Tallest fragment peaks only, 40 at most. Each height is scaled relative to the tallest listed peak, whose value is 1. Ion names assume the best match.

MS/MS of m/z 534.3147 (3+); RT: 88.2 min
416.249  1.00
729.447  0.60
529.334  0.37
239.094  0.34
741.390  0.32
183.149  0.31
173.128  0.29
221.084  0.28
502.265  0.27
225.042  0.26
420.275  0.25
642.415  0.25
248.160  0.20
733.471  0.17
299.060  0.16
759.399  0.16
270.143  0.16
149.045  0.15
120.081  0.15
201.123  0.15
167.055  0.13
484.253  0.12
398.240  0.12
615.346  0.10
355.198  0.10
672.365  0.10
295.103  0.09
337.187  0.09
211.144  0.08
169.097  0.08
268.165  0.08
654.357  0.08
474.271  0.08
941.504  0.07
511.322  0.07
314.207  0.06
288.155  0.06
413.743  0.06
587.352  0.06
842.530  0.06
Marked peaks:
y2 +TK	248.160
y4 +PA	416.249
y5 +L	529.334
y6 +L	642.415
y7 +S	729.447
y8 +L	842.530
b2 +PI	211.144
b3 +G	268.165
b4 +S	355.198
b5 +F	502.265
b6 +L	615.346
b7 +G	672.365
b8 +S	759.399
y4-H2O	398.240
y5-H2O	511.322
b4-H2O	337.187
b5-H2O	484.253
b7-H2O	654.357
b8-H2O	741.390
b10-H2O	941.504
a2	183.149
a5	474.271
a6	587.352
int. PA	169.097
int. SL-CO	173.128
int. SL	201.123
int. PAT	270.143
int. SLS	288.155
int. LSL	314.207
immonium F	120.081
Ranking:
#1 PIGSFLGSLSLLPATK (0.99)
Calculated monoisotopic mass: 1599.9236 Da; Precursor error: -0.8 ppm; Matched intensity: 75%; Protein match: Acetyl-CoA acetyltransferase, mitochondrial (ACAT1, P24752); Residues: 51-66; Neutral mass: 1599.922 Da

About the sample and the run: organism=Homo sapiens. Fragmentation by HCD.